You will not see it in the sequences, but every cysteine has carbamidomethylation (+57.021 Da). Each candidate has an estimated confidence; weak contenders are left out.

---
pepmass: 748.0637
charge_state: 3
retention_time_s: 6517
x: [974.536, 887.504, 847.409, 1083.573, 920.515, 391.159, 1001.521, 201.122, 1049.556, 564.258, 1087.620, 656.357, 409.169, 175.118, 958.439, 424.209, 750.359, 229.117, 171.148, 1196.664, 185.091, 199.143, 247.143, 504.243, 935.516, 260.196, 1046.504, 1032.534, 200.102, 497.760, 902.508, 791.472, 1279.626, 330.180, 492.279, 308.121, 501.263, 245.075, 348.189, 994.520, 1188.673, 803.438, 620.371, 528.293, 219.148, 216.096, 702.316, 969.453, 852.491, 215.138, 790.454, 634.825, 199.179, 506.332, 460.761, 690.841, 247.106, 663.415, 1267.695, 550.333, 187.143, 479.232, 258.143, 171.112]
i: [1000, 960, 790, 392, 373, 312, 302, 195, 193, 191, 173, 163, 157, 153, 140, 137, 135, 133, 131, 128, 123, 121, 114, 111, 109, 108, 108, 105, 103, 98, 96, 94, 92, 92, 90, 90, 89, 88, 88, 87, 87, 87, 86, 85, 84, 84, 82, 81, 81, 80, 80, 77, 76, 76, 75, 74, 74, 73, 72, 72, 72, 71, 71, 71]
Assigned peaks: y5 564.258, y7 +SV 750.359, y8 +P 847.409, y8++ 424.209, y10 +AQ 1046.504, b2 +VV 199.143, b5 +LHT 550.333, b6 +L 663.415, b7 +Q 791.472, b8 +E 920.515, b8++ 460.761, b9 +Y 1083.573, b10 +L 1196.664, b11 +A 1267.695, y2-H2O 258.143, y9-NH3 958.439, y9-H2O++ 479.232, b8-H2O 902.508, a2 171.148, internal YLA 348.189
Proposed peptide: VVLHTLQEYLAQPSVSSNEK
How sure: 99%
Elemental formula: C99H160N26O33; Calculated mass: 2241.1641 Da; Mass error: +2.3 ppm; Intensity explained: 33%; Cleavages seen: 11 of 19; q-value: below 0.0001; Stretches of unproven order: L3-T5, S14-V15, S16-K20

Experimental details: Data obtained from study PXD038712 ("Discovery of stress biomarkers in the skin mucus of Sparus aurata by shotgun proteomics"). The sample under study is from Sparus aurata. Sample details: material: skin mucus; treatment: hypoxia. The proteins were cleaved with trypsin. Spectrometer: Q Exactive.